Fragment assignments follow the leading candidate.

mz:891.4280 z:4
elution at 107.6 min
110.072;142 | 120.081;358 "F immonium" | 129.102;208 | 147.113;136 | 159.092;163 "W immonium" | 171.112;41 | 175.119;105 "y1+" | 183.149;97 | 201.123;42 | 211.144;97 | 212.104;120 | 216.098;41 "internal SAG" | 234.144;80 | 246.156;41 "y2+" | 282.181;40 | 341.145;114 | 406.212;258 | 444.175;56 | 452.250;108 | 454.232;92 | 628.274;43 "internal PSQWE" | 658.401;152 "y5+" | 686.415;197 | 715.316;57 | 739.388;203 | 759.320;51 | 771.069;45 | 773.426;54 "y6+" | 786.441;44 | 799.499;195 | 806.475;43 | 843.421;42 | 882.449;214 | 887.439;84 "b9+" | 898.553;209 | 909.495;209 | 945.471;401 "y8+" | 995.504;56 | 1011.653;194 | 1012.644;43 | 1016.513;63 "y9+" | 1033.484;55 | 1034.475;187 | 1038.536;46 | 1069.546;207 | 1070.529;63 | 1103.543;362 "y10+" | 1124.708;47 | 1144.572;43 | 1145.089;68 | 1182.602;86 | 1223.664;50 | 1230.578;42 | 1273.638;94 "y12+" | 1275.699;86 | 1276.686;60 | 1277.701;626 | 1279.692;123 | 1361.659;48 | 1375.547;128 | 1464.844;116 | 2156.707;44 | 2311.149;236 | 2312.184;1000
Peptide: IAGTNAEVMPSQWEFQVGPC[Carbamidomethyl]SGISAGDDLWIAR
Match confidence: 90%
PTMs: carbamidomethylation on C20
Monoisotopic mass: 3561.6657 Da
Precursor mass error: +4.8 ppm
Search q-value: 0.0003
Observed mass: 3561.683 Da
Order taken from the database: I1-M9, P10-S21, G22-I23, G26-D27, L29-I31

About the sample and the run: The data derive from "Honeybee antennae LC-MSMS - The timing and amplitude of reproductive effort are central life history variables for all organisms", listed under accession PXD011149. Sample organism: Apis mellifera. The digestion used trypsin. The instrument used was Q Exactive.